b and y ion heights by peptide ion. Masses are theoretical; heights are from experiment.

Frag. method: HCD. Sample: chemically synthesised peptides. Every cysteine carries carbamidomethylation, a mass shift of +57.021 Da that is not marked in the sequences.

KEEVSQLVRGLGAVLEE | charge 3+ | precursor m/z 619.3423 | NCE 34
(148.060 : 46) "y1"; (258.145 : 3) "b2"; (277.103 : 11) "y2"; (387.187 : 3) "b3"; (390.187 : 6) "y3"
(486.256 : 5) "b4"; (535.304 : 3) "b9++"; (563.814 : 2) "b10++"; (573.288 : 2) "b5"; (620.356 : 10) "b11++"
(648.867 : 17) "b12++"; (684.386 : 100) "b13++"; (733.920 : 84) "b14++"; (790.462 : 27) "b15++"; (814.430 : 2) "b7"
(854.983 : 8) "b16++"; (913.499 : 2) "b8"; (1069.600 : 2) "b9"; (1239.706 : 3) "b11"; (1367.764 : 6) "b13"

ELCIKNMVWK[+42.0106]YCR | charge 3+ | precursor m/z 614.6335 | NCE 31
(175.119 : 3) "y1"; (334.663 : 4) "y4++"; (335.150 : 8) "y2"; (403.165 : 3) "b3"; (427.703 : 11) "y5++"
(498.213 : 40) "y3"; (663.826 : 8) "y9++"; (668.318 : 37) "y4"; (758.387 : 4) "b6"; (800.383 : 14) "y11++"
(854.398 : 100) "y5"; (889.427 : 9) "b7"; (953.466 : 11) "y6"; (1198.550 : 4) "y8"

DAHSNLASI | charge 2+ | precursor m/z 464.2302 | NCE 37
(110.071 : 56) "immonium H"; (132.102 : 96) "y1"; (187.071 : 2) "b2"; (219.134 : 96) "y2"; (263.106 : 1) "b5++"
(319.648 : 2) "b6++"; (324.130 : 77) "b3"; (411.162 : 39) "b4"; (525.205 : 100) "b5"; (638.289 : 83) "b6"
(709.326 : 15) "b7"; (796.358 : 2) "b8"

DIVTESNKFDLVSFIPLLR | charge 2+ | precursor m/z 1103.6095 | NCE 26
(175.119 : 15) "y1"; (229.118 : 9) "b2"; (328.187 : 14) "b3"; (429.234 : 6) "b4"; (498.340 : 100) "y4"
(558.277 : 6) "b5"; (611.424 : 18) "y5"; (758.492 : 8) "y6"; (824.975 : 22) "y14++"; (845.524 : 63) "y7"
(889.496 : 15) "y15++"; (940.020 : 36) "y16++"; (944.593 : 25) "y8"; (989.554 : 34) "y17++"; (1034.515 : 16) "b9"
(1046.096 : 15) "y18++"; (1057.677 : 36) "y9"; (1149.542 : 17) "b10"; (1172.704 : 31) "y10"; (1262.626 : 8) "b11"
(1319.772 : 59) "y11"; (1361.695 : 14) "b12"; (1447.867 : 8) "y12"; (1708.879 : 6) "b15"

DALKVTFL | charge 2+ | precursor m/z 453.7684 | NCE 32
(132.102 : 100) "y1"; (187.071 : 45) "b2"; (279.170 : 36) "y2"; (300.155 : 16) "b3"; (380.218 : 6) "y3"
(428.250 : 11) "b4"; (479.286 : 2) "y4"; (527.319 : 27) "b5"; (607.381 : 29) "y5"; (628.366 : 47) "b6"
(720.465 : 21) "y6"; (775.435 : 12) "b7"

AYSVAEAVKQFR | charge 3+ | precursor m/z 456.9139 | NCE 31
(175.119 : 8) "y1"; (235.108 : 20) "b2"; (289.674 : 3) "y4++"; (322.140 : 3) "b3"; (322.187 : 7) "y2"
(339.208 : 3) "y5++"; (374.727 : 13) "y6++"; (439.248 : 16) "y7++"; (450.246 : 21) "y3"; (474.767 : 76) "y8++"
(524.301 : 23) "y9++"; (567.817 : 100) "y10++"; (578.341 : 40) "y4"; (649.349 : 10) "y11++"; (677.409 : 28) "y5"
(748.446 : 44) "y6"; (877.489 : 26) "y7"; (948.526 : 58) "y8"; (1047.595 : 2) "y9"

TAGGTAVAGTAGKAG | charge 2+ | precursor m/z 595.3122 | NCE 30
(173.092 : 75) "b2"; (230.114 : 21) "b3"; (287.135 : 17) "b4"; (332.193 : 14) "y4"; (388.183 : 10) "b5"
(403.230 : 30) "y5"; (459.220 : 16) "b6"; (504.278 : 9) "y6"; (561.299 : 48) "y7"; (632.336 : 100) "y8"
(731.405 : 84) "y9"; (802.442 : 39) "y10"; (903.489 : 15) "y11"; (960.511 : 18) "y12"; (1017.532 : 97) "y13"

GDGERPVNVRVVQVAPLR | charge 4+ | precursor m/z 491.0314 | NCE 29
(173.056 : 10) "b2"; (175.119 : 9) "y1"; (193.132 : 9) "y3++"; (228.650 : 3) "y4++"; (288.203 : 2) "y2"
(385.256 : 77) "y3"; (456.293 : 18) "y4"; (469.588 : 4) "b13+++"; (519.333 : 2) "y9++"; (535.002 : 5) "y14+++"
(555.361 : 11) "y5"; (568.867 : 2) "y10++"; (578.016 : 6) "y15+++"; (590.315 : 2) "b11++"; (597.023 : 100) "y16+++"
(625.888 : 8) "y11++"; (635.366 : 2) "y17+++"; (639.849 : 19) "b12++"; (703.879 : 52) "b13++"; (723.949 : 2) "y13++"
(753.413 : 33) "b14++"; (788.931 : 3) "b15++"

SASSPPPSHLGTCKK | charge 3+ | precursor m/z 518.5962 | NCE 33
(147.113 : 10) "y1"; (159.076 : 28) "b2"; (246.108 : 7) "b3"; (514.271 : 12) "y9++"; (562.798 : 59) "y10++"
(593.308 : 10) "y5"; (611.324 : 100) "y11++"; (654.840 : 7) "y12++"; (698.356 : 13) "y13++"; (706.392 : 4) "y6"
(733.875 : 2) "y14++"; (843.451 : 2) "y7"; (930.483 : 3) "y8"; (1027.535 : 15) "y9"; (1124.588 : 15) "y10"

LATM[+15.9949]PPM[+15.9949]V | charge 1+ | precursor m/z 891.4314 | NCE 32
(265.122 : 2) "y2"; (286.176 : 3) "b3"; (362.174 : 10) "y3"; (433.212 : 2) "b4"; (459.227 : 100) "y4"
(606.263 : 3) "y5"; (707.310 : 1) "y6"

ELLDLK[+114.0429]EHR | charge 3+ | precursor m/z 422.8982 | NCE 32
(156.593 : 3) "y2++"; (175.119 : 49) "y1"; (243.134 : 8) "b2"; (312.178 : 80) "y2"; (342.183 : 38) "y4++"
(398.725 : 71) "y5++"; (441.220 : 100) "y3"; (456.238 : 100) "y6++"; (471.245 : 13) "b4"; (512.780 : 56) "y7++"
(569.322 : 15) "y8++"; (683.358 : 73) "y4"; (796.442 : 25) "y5"; (911.469 : 31) "y6"; (1024.553 : 1) "y7"

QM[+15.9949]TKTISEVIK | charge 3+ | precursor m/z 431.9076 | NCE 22
(147.113 : 14) "y1"; (253.126 : 1) "b4++"; (260.197 : 7) "y2"; (276.101 : 3) "b2"; (288.174 : 13) "y5++"
(303.649 : 2) "b5++"; (344.716 : 6) "y6++"; (359.265 : 11) "y3"; (360.191 : 4) "b6++"; (395.239 : 2) "y7++"
(459.287 : 6) "y8++"; (468.229 : 2) "b8++"; (488.308 : 15) "y4"; (505.244 : 3) "b4"; (509.811 : 20) "y9++"
(517.763 : 5) "b9++"; (574.305 : 3) "b10++"; (575.340 : 100) "y5"; (583.328 : 10) "y10++"; (606.292 : 2) "b5"
(688.424 : 12) "y6"; (719.376 : 1) "b6"; (789.472 : 7) "y7"; (935.450 : 1) "b8"; (1034.519 : 2) "b9"